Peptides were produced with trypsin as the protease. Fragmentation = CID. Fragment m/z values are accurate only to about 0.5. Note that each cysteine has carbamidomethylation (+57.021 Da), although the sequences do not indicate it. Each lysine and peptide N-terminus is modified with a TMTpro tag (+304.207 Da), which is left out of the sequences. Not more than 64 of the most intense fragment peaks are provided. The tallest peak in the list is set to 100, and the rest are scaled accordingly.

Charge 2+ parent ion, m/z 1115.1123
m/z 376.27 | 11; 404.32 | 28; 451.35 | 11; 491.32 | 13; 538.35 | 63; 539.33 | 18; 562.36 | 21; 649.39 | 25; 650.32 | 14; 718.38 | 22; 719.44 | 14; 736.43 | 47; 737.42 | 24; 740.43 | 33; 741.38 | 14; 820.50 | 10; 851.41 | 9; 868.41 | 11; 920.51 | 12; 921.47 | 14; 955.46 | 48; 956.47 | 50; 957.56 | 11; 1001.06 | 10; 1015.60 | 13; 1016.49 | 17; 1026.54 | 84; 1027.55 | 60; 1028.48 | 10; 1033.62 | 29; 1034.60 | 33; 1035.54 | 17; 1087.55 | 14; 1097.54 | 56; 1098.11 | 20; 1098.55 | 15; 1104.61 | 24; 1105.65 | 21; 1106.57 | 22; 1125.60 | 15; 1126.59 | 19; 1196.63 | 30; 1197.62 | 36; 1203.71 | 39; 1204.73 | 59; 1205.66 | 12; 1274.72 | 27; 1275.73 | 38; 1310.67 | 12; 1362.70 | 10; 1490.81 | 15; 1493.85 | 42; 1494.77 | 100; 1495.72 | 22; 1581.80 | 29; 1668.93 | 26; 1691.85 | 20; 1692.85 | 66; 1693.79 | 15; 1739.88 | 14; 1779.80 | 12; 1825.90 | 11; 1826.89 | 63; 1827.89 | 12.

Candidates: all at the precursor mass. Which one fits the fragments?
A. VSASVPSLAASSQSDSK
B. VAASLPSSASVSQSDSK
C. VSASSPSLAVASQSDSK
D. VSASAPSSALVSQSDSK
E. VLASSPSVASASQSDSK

C (VSASSPSLAVASQSDSK). The matched b and y ions number 13 for A, 10 for B, 21 for C, 12 for D and 11 for E.

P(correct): 99%
Explained peaks:
a1	376.27
b1	404.32
y1	451.35
b2	491.32
y2	538.35
y2 isotope	539.33
b3	562.36
b4	649.39
b4 isotope	650.32
b5-H2O	718.38
b5	736.43
b5 isotope	737.42
y4	740.43
y4 isotope	741.38
y5-NH3	851.41
y5	868.41
b7	920.51
y6	955.46
b8-H2O	1015.60
y7	1026.54
y7 isotope	1027.55
b8	1033.62
b9	1104.61
y8	1125.60
y9	1196.63
b10	1203.71
b11	1274.72
y12	1493.85
b15	1691.85
y16	1825.90